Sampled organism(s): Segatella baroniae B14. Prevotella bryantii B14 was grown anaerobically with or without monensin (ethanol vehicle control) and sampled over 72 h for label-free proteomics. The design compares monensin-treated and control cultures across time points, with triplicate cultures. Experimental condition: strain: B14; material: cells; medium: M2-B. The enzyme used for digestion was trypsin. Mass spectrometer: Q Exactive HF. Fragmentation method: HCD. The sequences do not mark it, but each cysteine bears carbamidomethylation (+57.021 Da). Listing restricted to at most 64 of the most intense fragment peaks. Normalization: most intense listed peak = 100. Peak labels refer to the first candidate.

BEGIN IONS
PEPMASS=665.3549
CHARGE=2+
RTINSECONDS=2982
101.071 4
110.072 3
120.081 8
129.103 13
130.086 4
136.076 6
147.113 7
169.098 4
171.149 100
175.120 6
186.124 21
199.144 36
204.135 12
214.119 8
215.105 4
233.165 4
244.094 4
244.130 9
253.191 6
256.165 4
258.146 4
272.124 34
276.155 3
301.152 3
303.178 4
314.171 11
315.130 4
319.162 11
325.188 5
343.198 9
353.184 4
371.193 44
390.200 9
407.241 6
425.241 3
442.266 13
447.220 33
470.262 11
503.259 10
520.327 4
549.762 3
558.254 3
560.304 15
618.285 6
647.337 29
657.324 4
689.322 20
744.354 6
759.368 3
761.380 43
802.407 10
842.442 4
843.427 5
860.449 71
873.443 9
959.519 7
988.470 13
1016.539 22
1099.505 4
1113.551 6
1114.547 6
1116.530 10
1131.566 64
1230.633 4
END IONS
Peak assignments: 147.113 (y1 +K), 204.135 (y2 +G), 319.162 (y3 +D), 390.200 (y4 +A), 447.220 (y5 +G), 560.304 (y6 +L), 647.337 (y7 +S), 761.380 (y8 +N), 860.449 (y9 +V), 959.519 (y10 +V), 1016.539 (y11 +G), 1131.566 (y12 +D), 1230.633 (y13 +V), 199.144 (b2 +VV), 314.171 (b3 +D), 371.193 (b4 +G), 470.262 (b5 +V), 129.103 (y1-H2O), 130.086 (y1-NH3), 186.124 (y2-H2O), 301.152 (y3-H2O), 744.354 (y8-NH3), 842.442 (y9-H2O), 843.427 (y9-NH3), 1113.551 (y12-H2O), 1114.547 (y12-NH3), 353.184 (b4-H2O), 171.149 (a2), 343.198 (a4), 442.266 (a5), 215.105 (int. VD), 244.094 (int. GAD), 256.165 (int. GVV), 258.146 (int. SLG), 272.124 (int. VDG)
Interpretation: VVDGVVNSLGADGK
Match probability: 0.99
Alternative assignments: n/a
Mods: none; Calculated monoisotopic mass: 1328.6936 Da; Backbone bonds with an ion: 13 of 13; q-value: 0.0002; Organism: Segatella baroniae; Residues whose order the peaks leave open: none
Probably co-isolated: NVQDAIADAEQR/2 at m/z 665.33, with 175.120 (y1), 214.119 (b2), 303.178 (y2), 503.259 (y4), 618.285 (y5), 689.322 (y6), 802.407 (y7), 873.443 (y8), 988.470 (y9), 1116.530 (y10)